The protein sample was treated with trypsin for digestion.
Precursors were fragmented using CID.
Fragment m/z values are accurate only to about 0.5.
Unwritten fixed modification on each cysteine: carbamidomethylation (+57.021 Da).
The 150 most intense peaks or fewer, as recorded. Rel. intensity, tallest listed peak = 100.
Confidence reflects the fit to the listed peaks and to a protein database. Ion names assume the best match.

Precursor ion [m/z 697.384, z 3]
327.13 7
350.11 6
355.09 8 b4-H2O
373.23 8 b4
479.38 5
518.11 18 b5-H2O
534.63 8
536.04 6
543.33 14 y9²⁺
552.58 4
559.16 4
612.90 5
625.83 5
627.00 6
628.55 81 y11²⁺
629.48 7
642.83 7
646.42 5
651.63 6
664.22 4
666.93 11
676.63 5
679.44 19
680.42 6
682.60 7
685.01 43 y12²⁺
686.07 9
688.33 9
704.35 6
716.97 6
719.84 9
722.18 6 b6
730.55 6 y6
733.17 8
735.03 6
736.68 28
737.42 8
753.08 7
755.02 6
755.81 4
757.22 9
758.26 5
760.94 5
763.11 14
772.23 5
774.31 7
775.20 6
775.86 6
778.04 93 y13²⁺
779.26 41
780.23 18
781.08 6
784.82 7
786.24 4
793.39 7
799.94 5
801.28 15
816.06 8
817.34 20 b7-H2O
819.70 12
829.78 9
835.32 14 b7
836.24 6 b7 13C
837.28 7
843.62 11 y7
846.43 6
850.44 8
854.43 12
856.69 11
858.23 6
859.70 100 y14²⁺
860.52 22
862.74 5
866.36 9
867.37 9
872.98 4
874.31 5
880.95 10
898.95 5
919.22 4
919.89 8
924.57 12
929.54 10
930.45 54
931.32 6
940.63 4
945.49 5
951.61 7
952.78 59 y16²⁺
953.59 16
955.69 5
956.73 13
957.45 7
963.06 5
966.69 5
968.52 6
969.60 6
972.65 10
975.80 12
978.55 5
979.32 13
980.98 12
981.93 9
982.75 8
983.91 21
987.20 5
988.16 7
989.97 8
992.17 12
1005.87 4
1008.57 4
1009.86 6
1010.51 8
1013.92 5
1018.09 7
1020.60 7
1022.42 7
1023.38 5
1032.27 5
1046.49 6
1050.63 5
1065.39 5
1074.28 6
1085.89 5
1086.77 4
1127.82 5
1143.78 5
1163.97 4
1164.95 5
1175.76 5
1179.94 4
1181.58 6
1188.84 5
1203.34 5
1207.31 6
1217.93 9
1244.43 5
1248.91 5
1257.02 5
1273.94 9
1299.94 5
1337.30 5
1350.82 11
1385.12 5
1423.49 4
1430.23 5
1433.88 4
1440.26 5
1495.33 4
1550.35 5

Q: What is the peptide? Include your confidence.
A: {"ADGEYWLGLQNLHLLTLK[Label:13C(6)]": 0.99}